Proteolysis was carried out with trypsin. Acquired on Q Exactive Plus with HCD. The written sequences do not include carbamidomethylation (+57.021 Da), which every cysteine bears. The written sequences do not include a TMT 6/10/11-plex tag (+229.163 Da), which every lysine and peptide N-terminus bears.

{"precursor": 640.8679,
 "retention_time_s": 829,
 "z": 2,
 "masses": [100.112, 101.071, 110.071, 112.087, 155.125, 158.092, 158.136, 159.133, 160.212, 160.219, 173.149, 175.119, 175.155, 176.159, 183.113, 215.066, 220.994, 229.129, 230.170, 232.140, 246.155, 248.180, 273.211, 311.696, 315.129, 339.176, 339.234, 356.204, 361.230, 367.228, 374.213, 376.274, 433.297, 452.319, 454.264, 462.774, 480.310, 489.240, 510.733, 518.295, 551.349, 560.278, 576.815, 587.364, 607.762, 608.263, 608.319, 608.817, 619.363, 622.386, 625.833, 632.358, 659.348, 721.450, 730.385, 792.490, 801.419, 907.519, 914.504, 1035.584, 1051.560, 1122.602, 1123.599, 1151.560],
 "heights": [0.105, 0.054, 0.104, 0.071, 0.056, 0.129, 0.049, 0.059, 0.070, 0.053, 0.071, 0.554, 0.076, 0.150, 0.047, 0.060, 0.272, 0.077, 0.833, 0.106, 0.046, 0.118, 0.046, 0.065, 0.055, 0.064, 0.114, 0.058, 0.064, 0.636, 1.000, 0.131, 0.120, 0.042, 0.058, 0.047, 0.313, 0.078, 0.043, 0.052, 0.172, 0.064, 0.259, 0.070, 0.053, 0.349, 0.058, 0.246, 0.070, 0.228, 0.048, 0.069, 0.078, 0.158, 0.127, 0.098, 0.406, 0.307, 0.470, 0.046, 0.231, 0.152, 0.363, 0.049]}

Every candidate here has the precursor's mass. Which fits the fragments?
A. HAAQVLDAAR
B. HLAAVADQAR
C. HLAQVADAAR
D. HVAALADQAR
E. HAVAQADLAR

B, HLAAVADQAR.

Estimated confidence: very high
Peak identities:
y1: 175.12
y2: 246.16
y3: 374.21
y4: 489.24
y5: 560.28
y6: 659.35
y7: 730.39
y8: 801.42
y9: 914.50
b1: 367.23
b2: 480.31
b3: 551.35
b4: 622.39
b5: 721.45
b5^2: 361.23
b6: 792.49
b7: 907.52
b7^2: 454.26
b8: 1035.58
b8^2: 518.30
y1-17: 158.09
y2-17: 229.13
y3-18: 356.20
a1: 339.23
a2: 452.32
precursor-17^2: 632.36
internal-ADQ: 315.13
immonium Q: 101.07
immonium H: 110.07
immonium R-17: 112.09
cleaved tag: 230.17